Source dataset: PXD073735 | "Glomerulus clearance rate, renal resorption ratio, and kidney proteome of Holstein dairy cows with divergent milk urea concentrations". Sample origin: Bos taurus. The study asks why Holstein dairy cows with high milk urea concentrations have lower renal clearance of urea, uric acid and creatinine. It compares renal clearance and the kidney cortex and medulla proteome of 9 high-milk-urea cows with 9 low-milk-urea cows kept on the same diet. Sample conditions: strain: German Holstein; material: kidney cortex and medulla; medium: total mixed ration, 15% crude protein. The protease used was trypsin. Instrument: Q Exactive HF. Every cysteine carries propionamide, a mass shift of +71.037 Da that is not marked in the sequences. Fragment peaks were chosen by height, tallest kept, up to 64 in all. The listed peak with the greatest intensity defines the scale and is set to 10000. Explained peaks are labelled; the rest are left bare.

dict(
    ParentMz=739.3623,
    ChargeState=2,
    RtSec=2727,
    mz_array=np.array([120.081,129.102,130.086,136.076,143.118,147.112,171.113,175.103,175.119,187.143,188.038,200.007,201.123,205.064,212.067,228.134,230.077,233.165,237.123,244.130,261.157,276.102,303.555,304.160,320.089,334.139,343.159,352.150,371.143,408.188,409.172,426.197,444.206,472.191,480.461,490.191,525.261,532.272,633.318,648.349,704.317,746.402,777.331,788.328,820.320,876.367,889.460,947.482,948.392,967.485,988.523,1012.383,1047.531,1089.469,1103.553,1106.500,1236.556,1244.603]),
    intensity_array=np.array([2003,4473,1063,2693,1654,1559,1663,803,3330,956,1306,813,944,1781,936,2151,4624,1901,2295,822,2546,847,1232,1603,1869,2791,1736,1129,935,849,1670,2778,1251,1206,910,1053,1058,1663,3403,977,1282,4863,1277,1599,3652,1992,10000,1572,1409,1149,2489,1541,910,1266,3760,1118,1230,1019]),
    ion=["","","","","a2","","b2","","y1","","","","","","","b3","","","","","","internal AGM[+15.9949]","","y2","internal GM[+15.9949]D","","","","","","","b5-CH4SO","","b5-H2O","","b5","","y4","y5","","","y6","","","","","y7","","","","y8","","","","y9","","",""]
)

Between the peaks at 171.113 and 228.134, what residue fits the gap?
Delta = 57.021; match: glycine (G) (residue mass 57.021).

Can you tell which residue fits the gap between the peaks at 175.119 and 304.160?
That is a gap of 129.041, so it matches glutamate (E) (residue mass 129.043).

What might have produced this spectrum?
VAGM[+15.9949]DVE[+14.0157]LTVEER - probable, 90%